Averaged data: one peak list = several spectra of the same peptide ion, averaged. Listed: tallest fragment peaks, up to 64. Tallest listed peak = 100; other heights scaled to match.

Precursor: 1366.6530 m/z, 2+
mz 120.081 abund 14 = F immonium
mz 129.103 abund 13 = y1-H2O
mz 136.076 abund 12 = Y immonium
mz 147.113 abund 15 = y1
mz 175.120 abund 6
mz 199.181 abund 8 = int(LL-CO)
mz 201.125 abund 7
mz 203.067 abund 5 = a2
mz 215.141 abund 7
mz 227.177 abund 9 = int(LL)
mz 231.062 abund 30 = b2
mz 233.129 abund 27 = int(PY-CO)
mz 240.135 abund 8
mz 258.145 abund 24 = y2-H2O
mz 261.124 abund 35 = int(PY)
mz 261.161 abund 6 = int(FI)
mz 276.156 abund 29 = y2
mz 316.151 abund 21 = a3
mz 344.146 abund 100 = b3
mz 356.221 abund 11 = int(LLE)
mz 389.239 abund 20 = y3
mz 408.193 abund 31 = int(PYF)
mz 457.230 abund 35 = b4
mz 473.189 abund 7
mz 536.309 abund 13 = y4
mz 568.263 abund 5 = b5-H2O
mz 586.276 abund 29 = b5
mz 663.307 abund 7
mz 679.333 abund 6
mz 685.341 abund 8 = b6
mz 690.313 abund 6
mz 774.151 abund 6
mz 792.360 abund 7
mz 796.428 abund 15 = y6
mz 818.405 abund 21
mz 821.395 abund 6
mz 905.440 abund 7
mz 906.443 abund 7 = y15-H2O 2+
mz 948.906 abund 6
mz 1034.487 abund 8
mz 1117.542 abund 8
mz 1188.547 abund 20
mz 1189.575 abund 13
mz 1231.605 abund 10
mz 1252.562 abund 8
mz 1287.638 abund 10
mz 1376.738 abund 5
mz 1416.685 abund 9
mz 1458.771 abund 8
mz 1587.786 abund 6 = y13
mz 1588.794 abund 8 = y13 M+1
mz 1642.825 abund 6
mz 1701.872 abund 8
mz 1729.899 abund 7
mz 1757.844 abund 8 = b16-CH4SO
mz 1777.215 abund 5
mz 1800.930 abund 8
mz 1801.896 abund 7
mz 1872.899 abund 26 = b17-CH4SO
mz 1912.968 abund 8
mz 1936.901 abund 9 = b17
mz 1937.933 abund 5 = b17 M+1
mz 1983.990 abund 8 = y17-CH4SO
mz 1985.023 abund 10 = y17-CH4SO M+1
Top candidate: DDLLEVAM(+15.99)ELENIALNDPYFIEK plus a sodium ion in place of a proton (+21.982 Da), site not determined (0.99)
Taxon: Escherichia coli

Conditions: Organism: Escherichia coli. The fragments were produced by HCD.